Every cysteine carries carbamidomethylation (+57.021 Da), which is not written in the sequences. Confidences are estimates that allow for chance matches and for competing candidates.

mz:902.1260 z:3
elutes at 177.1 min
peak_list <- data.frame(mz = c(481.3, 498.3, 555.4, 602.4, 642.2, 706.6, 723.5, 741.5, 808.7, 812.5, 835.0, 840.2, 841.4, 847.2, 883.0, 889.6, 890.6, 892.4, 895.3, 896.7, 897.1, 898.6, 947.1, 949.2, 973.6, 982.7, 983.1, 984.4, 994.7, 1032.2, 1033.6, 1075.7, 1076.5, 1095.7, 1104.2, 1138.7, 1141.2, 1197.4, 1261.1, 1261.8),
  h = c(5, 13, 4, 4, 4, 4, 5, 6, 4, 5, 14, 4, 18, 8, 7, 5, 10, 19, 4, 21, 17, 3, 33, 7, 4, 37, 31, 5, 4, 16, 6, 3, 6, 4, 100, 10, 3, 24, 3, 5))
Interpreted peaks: y5 = 602.4, y15++ = 847.2, y17++ = 947.1, y18++ = 982.7, y19++ = 1032.2, y20++ = 1075.7, y21++ = 1104.2, b5 = 498.3, b6 = 555.4, b7 = 642.2, b8 = 741.5, b9 = 812.5, y24-H2O+++ = 835.0, b5-NH3 = 481.3, b8-H2O = 723.5, b11-H2O = 994.7
Call: ALQNAGSVASLMLTTEAMIAEKPDDK, probability 0.90
Bond coverage: 7 of 25

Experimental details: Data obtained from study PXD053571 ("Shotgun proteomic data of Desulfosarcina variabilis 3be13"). The sample comes from Desulfosarcina variabilis str. Montpellier. Desulfosarcina variabilis 3be13, a sulfate-reducing bacterium, was grown on different organic substrates and analysed by shotgun proteomics. The design compares protein abundance across substrate adaptation conditions with biological replicates. Experimental condition: strain: 3be13; material: cell pellet. Proteolytic enzyme: trypsin. Acquisition instrument: Bruker Daltonics amaZon series. Low-resolution MS/MS; allow 0.5 m/z on fragment masses.